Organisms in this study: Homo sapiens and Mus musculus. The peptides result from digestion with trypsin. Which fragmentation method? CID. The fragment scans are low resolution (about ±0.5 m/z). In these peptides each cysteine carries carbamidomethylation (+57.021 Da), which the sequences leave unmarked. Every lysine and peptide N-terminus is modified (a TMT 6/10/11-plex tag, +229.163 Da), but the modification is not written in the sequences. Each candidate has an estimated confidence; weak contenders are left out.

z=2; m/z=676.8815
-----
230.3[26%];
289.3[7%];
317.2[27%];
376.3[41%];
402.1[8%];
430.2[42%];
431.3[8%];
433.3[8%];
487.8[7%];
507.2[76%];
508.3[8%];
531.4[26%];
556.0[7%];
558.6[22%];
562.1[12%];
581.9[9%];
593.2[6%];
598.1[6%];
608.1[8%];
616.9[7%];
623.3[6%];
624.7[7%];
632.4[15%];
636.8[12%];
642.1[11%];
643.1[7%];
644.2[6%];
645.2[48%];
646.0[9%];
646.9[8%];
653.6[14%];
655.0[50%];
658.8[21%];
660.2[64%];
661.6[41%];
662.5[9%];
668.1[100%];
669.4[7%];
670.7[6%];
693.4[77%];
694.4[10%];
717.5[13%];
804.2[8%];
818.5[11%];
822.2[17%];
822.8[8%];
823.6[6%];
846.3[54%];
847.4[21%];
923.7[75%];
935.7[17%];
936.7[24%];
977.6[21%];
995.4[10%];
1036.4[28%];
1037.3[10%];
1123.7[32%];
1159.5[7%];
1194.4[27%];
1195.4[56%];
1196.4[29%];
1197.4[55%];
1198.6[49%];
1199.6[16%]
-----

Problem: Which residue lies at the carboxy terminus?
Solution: K = lysine.

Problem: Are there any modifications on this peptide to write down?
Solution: Modifications to report: none.

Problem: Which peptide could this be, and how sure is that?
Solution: SLTEGEMK, 99%

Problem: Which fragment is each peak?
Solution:
376.3	y1
507.2	y2
693.4	y4
822.2	y5
923.7	y6
1036.4	y7
317.2	b1
430.2	b2
531.4	b3
660.2	b4
717.5	b5
846.3	b6
977.6	b7
289.3	a1
402.1	a2
668.1	precursor-18^2+
431.3	b2 M+1
508.3	y2 M+1
694.4	y4 M+1
847.4	b6 M+1
1037.3	y7 M+1